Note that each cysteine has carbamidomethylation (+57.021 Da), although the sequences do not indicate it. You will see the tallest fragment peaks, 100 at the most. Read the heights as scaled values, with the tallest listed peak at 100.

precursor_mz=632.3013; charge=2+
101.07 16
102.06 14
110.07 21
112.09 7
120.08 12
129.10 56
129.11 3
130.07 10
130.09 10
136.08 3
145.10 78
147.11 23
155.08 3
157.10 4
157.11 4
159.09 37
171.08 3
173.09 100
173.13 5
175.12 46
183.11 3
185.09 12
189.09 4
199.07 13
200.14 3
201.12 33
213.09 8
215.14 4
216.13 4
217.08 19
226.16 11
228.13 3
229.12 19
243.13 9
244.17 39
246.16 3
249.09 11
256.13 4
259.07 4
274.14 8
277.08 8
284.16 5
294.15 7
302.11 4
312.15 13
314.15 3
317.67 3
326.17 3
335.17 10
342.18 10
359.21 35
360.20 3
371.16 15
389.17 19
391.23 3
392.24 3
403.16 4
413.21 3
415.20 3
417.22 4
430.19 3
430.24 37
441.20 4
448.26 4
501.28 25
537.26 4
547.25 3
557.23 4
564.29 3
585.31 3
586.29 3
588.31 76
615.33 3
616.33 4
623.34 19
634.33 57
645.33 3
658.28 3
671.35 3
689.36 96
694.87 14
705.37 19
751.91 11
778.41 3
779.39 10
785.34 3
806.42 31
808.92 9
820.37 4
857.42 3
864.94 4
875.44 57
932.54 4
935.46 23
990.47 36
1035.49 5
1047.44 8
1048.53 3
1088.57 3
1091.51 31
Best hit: TATDWTSAAPSR (secure, 99%)
Modified residues: none; Backbone bonds with an ion: 9 of 11; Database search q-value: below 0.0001; From protein: WD domain G-beta repeat/PBS lyase HEAT-like repeat protein (MXAN_0142, Q1DFZ8)
Fragment ions: immonium R-NH3 (112.09) | a2 (145.10) | b2-H2O (155.08) | int PS-CO (157.10) | y1-H2O (157.11) | immonium W (159.09) | int TS-H2O (171.08) | b2 (173.09) | y1 (175.12) | int PS (185.09) | int TS (189.09) | int TD-H2O (199.07) | int TD (217.08) | b3-H2O (256.13) | b3 (274.14) | int DW (302.11) | y3-NH3 (342.18) | y3 (359.21) | b4-H2O (371.16) | b4 (389.17) | int TDW (403.16) | y4-NH3 (413.21) | y4 (430.24) | y5 (501.28) | y10-H2O++ (537.26) | b5-H2O (557.23) | y6 (588.31) | b6-H2O (658.28) | y7-H2O (671.35) | y7 (689.36) | y8 (875.44) | y9 (990.47) | y10 (1091.51)

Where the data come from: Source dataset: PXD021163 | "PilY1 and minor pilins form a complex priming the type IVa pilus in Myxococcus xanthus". The sample was prepared from Myxococcus xanthus DK 1622. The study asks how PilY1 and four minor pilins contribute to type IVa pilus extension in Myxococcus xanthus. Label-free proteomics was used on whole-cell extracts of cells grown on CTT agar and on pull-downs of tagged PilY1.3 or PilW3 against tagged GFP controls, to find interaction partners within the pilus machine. Sample conditions: strain: DK1622 derivative. The proteins had been digested by trypsin. Source instrument: Q Exactive.